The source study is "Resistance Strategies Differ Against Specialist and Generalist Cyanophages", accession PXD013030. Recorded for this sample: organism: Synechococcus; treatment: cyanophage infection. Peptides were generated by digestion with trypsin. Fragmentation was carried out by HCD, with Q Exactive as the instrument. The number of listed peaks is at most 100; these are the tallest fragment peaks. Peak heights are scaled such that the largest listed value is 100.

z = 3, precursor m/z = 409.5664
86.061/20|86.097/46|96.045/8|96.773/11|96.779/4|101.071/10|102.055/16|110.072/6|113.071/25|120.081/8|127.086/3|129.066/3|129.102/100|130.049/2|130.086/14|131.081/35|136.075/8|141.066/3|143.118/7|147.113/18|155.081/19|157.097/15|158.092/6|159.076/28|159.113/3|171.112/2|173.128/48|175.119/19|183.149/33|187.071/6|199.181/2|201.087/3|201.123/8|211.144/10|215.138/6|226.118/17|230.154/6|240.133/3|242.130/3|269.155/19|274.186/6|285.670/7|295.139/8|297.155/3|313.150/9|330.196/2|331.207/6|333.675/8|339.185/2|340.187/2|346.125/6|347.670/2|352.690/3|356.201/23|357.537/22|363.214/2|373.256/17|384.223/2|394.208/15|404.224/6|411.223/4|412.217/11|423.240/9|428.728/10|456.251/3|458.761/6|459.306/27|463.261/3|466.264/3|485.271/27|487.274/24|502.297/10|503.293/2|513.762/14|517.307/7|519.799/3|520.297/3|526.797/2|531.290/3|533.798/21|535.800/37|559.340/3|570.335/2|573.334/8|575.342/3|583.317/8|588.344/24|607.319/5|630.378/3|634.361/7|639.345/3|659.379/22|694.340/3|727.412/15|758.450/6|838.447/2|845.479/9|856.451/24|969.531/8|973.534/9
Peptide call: GVPGASVAEGVRK (confidence 0.99)
Theoretical neutral mass: 1225.6779 Da; Error: -0.4 ppm; Backbone bonds with an ion: 9 of 12; Neutral mass: 1225.677 Da; Cleavage: one end was not made by the enzyme; Order not fixed by the main ion series: G1-V2, G10-R12
Labelled peaks: 147.113 y1, 459.306 y4, 230.154 y4 2+, 588.344 y5, 659.379 y6, 330.196 y6 2+, 758.450 y7, 845.479 y8, 423.240 y8 2+, 458.761 y9 2+, 973.534 y10, 487.274 y10 2+, 535.800 y11 2+, 357.537 y11 3+, 157.097 b2, 639.345 b8, 130.086 y1-NH3, 570.335 y5-H2O, 285.670 y5-H2O 2+, 526.797 y11-H2O 2+, 129.102 a2, 226.118 int PGA, 313.150 int PGAS, 412.217 int PGASV, 102.055 imm E